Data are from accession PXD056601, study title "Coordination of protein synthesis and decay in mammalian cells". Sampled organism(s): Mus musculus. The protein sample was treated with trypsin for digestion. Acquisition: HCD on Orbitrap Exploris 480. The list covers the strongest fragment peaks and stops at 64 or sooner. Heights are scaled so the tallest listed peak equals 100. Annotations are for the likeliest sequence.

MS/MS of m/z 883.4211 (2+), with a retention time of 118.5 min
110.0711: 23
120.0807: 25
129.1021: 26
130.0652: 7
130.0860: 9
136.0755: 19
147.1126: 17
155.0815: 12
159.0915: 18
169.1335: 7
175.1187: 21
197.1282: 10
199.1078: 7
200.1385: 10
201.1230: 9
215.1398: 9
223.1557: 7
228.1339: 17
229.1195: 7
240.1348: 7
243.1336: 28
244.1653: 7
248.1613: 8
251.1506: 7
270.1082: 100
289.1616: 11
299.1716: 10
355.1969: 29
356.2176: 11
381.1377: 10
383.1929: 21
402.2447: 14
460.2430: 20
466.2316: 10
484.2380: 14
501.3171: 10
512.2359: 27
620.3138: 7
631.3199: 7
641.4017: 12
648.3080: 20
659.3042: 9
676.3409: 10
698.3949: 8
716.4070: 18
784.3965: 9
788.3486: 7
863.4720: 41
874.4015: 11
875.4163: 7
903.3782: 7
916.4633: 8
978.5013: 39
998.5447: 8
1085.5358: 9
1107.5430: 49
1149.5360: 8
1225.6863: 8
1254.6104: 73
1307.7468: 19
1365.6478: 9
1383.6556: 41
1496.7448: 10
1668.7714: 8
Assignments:
mz,ion
175.1187,y(1) +R
289.1616,y(2) +N
402.2447,y(3) +I
501.3171,y(4) +V
716.4070,y(6) +SQ
863.4720,y(7) +F
978.5013,y(8) +D
1107.5430,y(9) +E
1254.6104,y(10) +F
1383.6556,y(11) +E
1496.7448,y(12) +L
1668.7714,y(14) +GD
155.0815,b(2) +PG
270.1082,b(3) +D
383.1929,b(4) +L
512.2359,b(5) +E
659.3042,b(6) +F
788.3486,b(7) +E
903.3782,b(8) +D
698.3949,y(6)-H2O
1365.6478,y(11)-H2O
355.1969,a(4)
484.2380,a(5)
200.1385,QV-CO internal
201.1230,DL-CO internal
215.1398,LE-CO internal
228.1339,QV internal
229.1195,DL internal
243.1336,LE internal
120.0807,Imm-F
Putative peptide: PGDLEFEDFSQVINR
Confidence: confident
Not ruled out: -
Cleavages seen: 13 of 14; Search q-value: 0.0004; Protein's organism: Mus musculus; Residues whose order the peaks leave open: S10-Q11